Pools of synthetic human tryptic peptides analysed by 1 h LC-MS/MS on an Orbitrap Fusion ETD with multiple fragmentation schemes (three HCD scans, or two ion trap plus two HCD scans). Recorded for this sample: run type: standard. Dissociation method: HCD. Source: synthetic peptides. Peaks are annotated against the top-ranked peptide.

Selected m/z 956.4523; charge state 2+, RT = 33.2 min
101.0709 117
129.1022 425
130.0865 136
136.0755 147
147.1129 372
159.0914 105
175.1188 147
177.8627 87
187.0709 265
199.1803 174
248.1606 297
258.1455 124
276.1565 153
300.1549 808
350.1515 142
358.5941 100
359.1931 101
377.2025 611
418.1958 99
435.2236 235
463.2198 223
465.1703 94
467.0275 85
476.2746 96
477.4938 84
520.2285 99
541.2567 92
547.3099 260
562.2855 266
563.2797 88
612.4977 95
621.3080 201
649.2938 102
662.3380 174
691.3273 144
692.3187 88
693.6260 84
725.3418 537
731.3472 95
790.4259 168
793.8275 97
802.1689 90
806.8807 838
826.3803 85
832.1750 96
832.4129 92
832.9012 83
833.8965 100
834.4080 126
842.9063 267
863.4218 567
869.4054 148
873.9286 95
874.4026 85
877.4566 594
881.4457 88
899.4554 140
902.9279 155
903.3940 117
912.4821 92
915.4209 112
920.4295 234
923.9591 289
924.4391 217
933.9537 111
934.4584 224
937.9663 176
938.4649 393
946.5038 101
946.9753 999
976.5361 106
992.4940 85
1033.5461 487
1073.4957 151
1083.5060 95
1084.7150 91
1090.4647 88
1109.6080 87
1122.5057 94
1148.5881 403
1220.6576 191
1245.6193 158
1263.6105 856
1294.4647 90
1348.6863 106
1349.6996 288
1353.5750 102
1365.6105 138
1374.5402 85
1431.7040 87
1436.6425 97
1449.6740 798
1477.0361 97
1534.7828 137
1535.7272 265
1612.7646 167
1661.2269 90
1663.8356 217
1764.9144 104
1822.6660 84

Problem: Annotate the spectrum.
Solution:
y1 147.1129
y2 276.1565
y3 377.2025
y4 476.2746
y5 547.3099
y6 662.3380
y7 790.4259
y8 877.4566
y9 976.5361
y10 1033.5461
y11 1148.5881
y12 1263.6105
y13 1449.6740
y13²⁺ 725.3418
y14 1612.7646
y14²⁺ 806.8807
y15²⁺ 863.4218
b2 187.0709
b3 300.1549
b4 463.2198
b5 649.2938
b12 1365.6105
b13 1436.6425
b14 1535.7272
y1-H2O 129.1022
y1-NH3 130.0865
y2-H2O 258.1455
y3-H2O 359.1931
y12-H2O 1245.6193
b16-H2O²⁺ 874.4026
a4 435.2236
a5 621.3080
internal YW 350.1515
Y immonium 136.0755
W immonium 159.0914

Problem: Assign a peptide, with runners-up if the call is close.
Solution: GELYWDDGVSKDAVTEK
P(correct): 99%

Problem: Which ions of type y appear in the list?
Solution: y1, y2, y3, y4, y5, y6, y7, y8, y9, y10, y11, y12, y13, y14 and y15.